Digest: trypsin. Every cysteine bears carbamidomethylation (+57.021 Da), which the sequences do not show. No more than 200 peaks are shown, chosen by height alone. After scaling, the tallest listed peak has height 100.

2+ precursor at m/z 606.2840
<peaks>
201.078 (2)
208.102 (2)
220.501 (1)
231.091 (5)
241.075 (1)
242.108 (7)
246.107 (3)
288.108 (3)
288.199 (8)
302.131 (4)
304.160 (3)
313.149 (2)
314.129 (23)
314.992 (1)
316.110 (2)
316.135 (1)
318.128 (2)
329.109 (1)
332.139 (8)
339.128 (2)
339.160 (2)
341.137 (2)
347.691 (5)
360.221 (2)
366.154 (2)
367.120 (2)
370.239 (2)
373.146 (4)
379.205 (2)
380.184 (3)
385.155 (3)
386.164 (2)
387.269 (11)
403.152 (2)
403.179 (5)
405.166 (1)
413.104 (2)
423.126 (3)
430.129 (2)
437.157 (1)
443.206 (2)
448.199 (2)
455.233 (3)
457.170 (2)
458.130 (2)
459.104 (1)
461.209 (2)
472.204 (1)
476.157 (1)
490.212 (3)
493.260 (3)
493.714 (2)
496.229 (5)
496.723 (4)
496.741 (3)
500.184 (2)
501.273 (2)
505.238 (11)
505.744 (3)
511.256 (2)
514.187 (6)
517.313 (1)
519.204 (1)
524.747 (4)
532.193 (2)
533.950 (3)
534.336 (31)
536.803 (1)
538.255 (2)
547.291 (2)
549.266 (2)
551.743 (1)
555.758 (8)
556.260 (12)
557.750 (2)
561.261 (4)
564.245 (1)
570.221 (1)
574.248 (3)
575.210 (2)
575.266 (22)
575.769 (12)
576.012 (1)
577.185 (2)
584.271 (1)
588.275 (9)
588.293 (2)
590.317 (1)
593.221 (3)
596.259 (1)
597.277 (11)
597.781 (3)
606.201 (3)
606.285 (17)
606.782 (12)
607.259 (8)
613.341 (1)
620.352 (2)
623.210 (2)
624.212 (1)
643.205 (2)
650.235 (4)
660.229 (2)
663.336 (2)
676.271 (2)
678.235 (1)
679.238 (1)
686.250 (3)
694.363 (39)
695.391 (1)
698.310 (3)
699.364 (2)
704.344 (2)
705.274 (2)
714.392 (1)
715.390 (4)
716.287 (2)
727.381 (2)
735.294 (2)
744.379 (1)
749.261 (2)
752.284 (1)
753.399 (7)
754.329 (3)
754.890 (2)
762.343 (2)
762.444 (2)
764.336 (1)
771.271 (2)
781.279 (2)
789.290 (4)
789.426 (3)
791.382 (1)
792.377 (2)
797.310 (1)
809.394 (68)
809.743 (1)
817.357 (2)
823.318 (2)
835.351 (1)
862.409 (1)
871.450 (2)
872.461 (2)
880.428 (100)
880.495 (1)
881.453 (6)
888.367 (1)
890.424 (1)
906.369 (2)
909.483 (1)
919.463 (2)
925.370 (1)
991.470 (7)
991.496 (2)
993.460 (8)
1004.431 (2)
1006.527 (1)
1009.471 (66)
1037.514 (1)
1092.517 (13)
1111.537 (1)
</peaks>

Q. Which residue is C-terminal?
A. R = arginine.

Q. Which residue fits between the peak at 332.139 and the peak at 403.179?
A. Peak-to-peak difference 71.040; matches alanine (A), residue mass 71.037.

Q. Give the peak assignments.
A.
| m/z | ion |
|---|---|
| 288.199 | y2 |
| 387.269 | y3 |
| 534.336 | y4 |
| 694.363 | y5 |
| 347.691 | y5++ |
| 809.394 | y6 |
| 880.428 | y7 |
| 1009.471 | y8 |
| 505.238 | y8++ |
| 555.758 | y9++ |
| 332.139 | b3 |
| 403.179 | b4 |
| 678.235 | b6 |
| 370.239 | y3-NH3 |
| 517.313 | y4-NH3 |
| 791.382 | y6-H2O |
| 792.377 | y6-NH3 |
| 862.409 | y7-H2O |
| 991.470 | y8-H2O |
| 496.229 | y8-H2O++ |
| 496.723 | y8-NH3++ |
| 1092.517 | y9-H2O |
| 314.129 | b3-H2O |
| 660.229 | b6-H2O |
| 906.369 | b8-H2O |
| 650.235 | a6 |
| 597.277 | prec-H2O++ |
| 606.285 | prec++ |
| 302.131 | internal TEA |
| 316.110 | internal EAD |
| 505.744 | y8++ M+1 |
| 597.781 | prec-H2O++ M+1 |
| 606.782 | prec++ M+1 |
| 679.238 | b6 M+1 |

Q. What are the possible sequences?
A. TTEADCFVLR
Est. probability: 99%

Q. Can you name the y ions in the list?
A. y2, y3, y4, y5, y6, y7, y8 and y9.

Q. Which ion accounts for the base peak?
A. m/z 880.428 is due to y7, that is, the last 7 residues (ADCFVLR), charge 1+.

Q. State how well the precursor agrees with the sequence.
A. We calculate m/z 606.2899, so the error is -9.7 ppm.

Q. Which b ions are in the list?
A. b3, b4 and b6.